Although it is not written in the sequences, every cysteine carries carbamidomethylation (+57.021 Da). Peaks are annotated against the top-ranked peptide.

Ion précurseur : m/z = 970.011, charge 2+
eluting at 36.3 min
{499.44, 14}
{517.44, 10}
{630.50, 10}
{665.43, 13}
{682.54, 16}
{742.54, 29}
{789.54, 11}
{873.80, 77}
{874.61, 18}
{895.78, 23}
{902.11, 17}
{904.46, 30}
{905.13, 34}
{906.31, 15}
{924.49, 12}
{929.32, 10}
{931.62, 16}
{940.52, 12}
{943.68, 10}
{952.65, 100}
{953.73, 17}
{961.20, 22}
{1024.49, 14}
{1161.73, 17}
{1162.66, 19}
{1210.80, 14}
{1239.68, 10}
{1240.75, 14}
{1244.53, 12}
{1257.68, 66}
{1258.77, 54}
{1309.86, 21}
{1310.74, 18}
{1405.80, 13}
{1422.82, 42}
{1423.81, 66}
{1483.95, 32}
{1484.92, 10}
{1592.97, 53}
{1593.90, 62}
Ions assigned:
  517.44 y5
  630.50 y6 +I
  1257.68 y12
  682.54 b8
  1024.49 b11 +NLD
  1210.80 b13 +GE
  1309.86 b14 +V
  1422.82 b15 +I
  1592.97 b17 +GI
  499.44 y5-H2O
  1239.68 y12-H2O
  1240.75 y12-NH3
  665.43 b8-NH3
  1405.80 b15-NH3
  961.20 parent-H2O++
  1258.77 y12 iso1
  1310.74 b14 iso1
  1593.90 b17 iso1
Call: GNSGGPLVNLDGEVIGINTL
Chance of being right: 90%
Share of listed intensity explained: 44% | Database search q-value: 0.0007 | Neutral mass: 1938.007 Da

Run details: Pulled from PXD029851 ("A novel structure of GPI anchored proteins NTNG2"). The sample was obtained from Homo sapiens. Conditions of this sample: strain: Expi293F; material: purified protein from PI-PLC-released cell supernatant; genotype: transient expression of HA-NTNG2; extract: HA affinity purification, in-gel chymotrypsin digest. The digest was prepared with chymotrypsin. Data were collected on LTQ Orbitrap Velos. MS2 resolution: low (0.5 m/z tolerance).